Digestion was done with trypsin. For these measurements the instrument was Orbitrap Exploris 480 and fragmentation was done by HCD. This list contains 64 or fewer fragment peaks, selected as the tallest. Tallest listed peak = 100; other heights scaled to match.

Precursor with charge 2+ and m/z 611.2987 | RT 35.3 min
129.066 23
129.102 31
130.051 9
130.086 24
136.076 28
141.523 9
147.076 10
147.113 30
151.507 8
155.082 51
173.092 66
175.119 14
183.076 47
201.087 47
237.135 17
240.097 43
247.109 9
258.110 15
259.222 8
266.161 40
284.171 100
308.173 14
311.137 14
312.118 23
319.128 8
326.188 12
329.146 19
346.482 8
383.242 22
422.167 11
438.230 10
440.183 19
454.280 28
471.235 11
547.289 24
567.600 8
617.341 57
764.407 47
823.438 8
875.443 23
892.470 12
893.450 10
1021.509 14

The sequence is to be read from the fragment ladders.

Since the precursor at m/z 611.2987 has charge 2+, its neutral mass is 1220.583 Da.

The y ions, taken from the C-terminus, build up from water plus a proton (19.018):
y1 147.113: +128.095 = K
y2 284.171: +137.058 = H
y3 383.242: +99.071 = V
y4 454.280: +71.038 = A
y5 617.341: +163.061 = Y
y6 764.407: +147.066 = F
y7 892.470: +128.063 = Q
y8 1021.509: +129.039 = E
How far from the last y ion to MH+? 200.08 = a gap that may be A + E (this step gives no order)

Reading, N- to C-terminus: <200.08>EQFYAVHK (unresolved stretches are given as masses).

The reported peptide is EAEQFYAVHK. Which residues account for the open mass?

EA weighs 200.080, for the gap of 200.08.
Peptide mass: 1220.583 Da (calculated).

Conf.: very strong, 99%
Fragment ions:
- 284.171: y2
- 173.092: a2
- 617.341: y5
- 201.087: b2
- 764.407: y6
- 183.076: b2-H2O
- 240.097: int EQ-H2O
- 266.161: y2-H2O
- 129.102: y1-H2O
- 147.113: y1
- 454.280: y4
- 136.076: imm Y
- 130.086: y1-NH3
- 312.118: b3-H2O
- 875.443: y7-NH3
- 383.242: y3
- 440.183: b4-H2O
- 329.146: int AEQ
- 237.135: int VH
- 258.110: int EQ
- 311.137: int FY
- 1021.509: y8
- 308.173: int AVH
- 892.470: y7
- 471.235: int YAVH
- 438.230: y7-NH3^2